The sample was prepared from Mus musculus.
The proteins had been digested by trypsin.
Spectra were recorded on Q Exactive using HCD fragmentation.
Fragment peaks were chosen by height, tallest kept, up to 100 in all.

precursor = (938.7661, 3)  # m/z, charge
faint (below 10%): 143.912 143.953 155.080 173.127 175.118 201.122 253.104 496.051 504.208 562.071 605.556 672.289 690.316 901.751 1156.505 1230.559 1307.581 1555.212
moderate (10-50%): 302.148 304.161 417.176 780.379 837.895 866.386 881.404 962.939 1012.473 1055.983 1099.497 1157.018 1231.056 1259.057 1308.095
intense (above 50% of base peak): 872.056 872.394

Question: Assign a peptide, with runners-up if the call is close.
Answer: LSPGFDSSVYSDLC(+57.02)EATEAVRPEER (prob. 99%)

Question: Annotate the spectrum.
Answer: y1 +R (175.118), y2 +E (304.161), y13²⁺ (780.379), y14²⁺ +D (837.895), y15²⁺ +S (881.404), y16²⁺ +Y (962.939), y17²⁺ +V (1012.473), y18²⁺ +S (1055.983), y19²⁺ +S (1099.497), y20²⁺ +D (1157.018), y21²⁺ +F (1230.559), y22²⁺ +G (1259.057), y23²⁺ +P (1307.581), y23³⁺ (872.056), b2 +LS (201.122), y15-H2O²⁺ (872.394), a2 (173.127), PG internal (155.080), PGF internal (302.148), PGFD internal (417.176), PGFDS internal (504.208)